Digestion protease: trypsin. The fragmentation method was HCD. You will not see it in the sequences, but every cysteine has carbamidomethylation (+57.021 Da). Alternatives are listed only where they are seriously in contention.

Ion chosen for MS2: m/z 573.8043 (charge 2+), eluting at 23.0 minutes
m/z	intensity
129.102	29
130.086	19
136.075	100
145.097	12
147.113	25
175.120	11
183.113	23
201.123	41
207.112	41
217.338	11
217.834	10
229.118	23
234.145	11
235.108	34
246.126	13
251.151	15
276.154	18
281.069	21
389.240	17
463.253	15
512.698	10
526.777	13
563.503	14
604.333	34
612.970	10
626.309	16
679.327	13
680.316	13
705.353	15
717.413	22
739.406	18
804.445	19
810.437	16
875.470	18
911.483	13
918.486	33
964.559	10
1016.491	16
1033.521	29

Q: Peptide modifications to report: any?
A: No modifications to list.

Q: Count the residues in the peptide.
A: Its length is 10 residues.

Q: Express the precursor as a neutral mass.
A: A neutral mass of 1145.594 Da follows from (m/z − 1.00728) × 2.

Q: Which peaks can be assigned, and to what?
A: y(1)+ +K 147.113, y(2)+ +E 276.154, y(3)+ +L 389.240, y(5)+ +NT 604.333, y(6)+ +I 717.413, y(7)+ +S 804.445, y(8)+ +N 918.486, y(9)+ +D 1033.521, b(2)+ +LD 229.118, y(1)-H2O+ 129.102, y(1)-NH3+ 130.086, y(9)-NH3+ 1016.491, a(2)+ 201.123

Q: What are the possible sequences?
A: LDNSINTLEK
Chance of being right: 0.99

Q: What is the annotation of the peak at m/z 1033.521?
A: At m/z 1033.521 the ion is y(9)+, which denotes the last 9 residues (DNSINTLEK), charge 1+.

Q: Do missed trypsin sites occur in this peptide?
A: Zero missed sites.

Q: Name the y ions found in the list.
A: y1, y2, y3, y5, y6, y7, y8 and y9.

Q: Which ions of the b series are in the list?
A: b2.